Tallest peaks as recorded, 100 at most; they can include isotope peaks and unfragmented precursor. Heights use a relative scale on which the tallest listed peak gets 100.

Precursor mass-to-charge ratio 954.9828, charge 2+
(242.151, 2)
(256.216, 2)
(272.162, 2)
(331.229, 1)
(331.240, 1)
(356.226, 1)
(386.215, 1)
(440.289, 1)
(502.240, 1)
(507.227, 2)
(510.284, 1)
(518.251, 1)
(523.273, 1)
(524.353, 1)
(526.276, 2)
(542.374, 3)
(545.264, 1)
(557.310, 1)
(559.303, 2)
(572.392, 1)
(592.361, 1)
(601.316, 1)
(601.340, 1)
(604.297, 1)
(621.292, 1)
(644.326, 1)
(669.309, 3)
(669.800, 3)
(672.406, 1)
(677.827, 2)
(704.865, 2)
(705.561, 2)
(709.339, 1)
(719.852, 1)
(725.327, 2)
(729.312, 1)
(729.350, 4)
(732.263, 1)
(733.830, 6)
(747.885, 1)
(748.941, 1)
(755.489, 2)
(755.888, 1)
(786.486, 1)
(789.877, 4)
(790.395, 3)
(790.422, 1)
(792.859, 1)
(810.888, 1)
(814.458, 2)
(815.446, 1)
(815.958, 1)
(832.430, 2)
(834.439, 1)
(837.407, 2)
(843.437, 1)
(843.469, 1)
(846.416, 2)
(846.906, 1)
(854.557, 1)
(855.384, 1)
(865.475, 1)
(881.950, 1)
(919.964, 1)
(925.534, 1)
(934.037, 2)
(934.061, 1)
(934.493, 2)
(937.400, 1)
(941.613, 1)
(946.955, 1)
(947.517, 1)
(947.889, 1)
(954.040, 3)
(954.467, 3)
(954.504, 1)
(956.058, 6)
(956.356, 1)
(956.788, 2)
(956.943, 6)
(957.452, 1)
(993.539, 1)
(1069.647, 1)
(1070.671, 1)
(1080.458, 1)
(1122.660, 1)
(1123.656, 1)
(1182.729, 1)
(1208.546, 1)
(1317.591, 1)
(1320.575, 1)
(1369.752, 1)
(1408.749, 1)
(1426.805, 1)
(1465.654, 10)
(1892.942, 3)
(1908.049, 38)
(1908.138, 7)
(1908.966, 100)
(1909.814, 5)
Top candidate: [Carbamidomethyl]-TLNDMRQEYEQLIAK (0.35)
Matched peaks: 272.162 b2, 331.229 y3, 386.215 b3, 572.392 y5, 669.309 b10 2+, 704.865 y11 2+, 789.877 b12 2+, 810.888 y13-NH3 2+, 837.407 b13-H2O 2+, 846.416 b13 2+, 881.950 b14 2+, 993.539 y8, 1208.546 b9, 1320.575 b10-NH3, 1408.749 y11, 1465.654 b11, 1908.966 precursor

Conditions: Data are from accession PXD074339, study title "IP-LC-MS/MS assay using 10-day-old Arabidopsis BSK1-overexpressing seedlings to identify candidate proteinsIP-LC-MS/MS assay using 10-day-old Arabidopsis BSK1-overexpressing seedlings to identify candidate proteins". Species of origin: Arabidopsis thaliana. Recorded for this sample: material: seedlings; time: 10 days; extract: anti-GFP immunoprecipitation. For digestion, trypsin was used. Spectra from timsTOF Pro, fragmentation method CID.